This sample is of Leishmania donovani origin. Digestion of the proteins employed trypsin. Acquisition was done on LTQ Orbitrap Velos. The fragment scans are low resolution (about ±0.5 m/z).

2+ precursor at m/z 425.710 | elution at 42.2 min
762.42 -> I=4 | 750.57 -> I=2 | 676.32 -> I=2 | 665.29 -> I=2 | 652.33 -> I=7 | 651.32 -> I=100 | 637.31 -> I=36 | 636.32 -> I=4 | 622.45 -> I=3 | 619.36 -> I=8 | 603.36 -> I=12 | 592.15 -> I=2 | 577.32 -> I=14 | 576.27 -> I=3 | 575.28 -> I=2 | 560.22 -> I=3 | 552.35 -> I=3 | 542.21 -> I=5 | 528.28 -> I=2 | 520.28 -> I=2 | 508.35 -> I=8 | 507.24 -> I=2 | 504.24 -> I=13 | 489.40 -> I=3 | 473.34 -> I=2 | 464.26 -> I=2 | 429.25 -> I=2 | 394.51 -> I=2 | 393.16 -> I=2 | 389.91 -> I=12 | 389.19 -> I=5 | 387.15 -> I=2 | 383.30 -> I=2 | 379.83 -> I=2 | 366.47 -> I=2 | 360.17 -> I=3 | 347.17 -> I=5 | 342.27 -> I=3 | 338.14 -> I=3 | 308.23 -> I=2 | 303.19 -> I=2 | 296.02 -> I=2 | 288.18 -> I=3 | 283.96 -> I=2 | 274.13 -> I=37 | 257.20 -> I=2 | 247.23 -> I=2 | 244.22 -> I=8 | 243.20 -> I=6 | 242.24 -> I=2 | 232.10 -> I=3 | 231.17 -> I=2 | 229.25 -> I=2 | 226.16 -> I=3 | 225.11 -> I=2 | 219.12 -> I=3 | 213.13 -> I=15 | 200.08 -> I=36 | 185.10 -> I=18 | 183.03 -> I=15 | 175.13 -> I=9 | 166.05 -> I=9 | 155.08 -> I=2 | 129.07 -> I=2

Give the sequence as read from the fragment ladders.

The precursor ion at m/z 425.710 carries charge 2+, so its neutral mass is 849.405 Da.

The y series goes from the C-terminus, and its starting value is water plus a proton (19.018):
y1 175.13: +156.11 = R
y2 274.13: +99.00 = V
y3 389.19: +115.06 = D
y4 504.24: +115.05 = D
y5 651.32: +147.08 = F
What is left from the last y ion to MH+: 199.09 = a gap that fits A + K/Q (order open)

b-ion ladder, read starting at the N-terminus, from a single proton (1.007):
b2 200.08: +199.07 = a gap that fits A + K/Q (order open)
b3 347.17: +147.09 = F
b5 577.32: +230.15 = a gap that fits D + D, or E + T, or M + V (order open)
b6 676.32: +99.00 = V
From the last b ion to the whole peptide (MH+ - H2O): 156.08 = R

Putting the steps together: <199.07>FDDVR. This is not a full sequence.

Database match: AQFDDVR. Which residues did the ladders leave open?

AQ weighs 199.096, for the gap of 199.07.
Its calculated mass is 849.398 Da, and the precursor gives 849.405.

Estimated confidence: 99%
Marked peaks:
y1+ 175.13
y2+ 274.13
y3+ 389.19
y4+ 504.24
y5+ 651.32
b2+ 200.08
b3+ 347.17
b5+ 577.32
b6+ 676.32
y6-NH3+ 762.42
b2-NH3+ 183.03
b5-NH3+ 560.22
y5+ M+1 652.33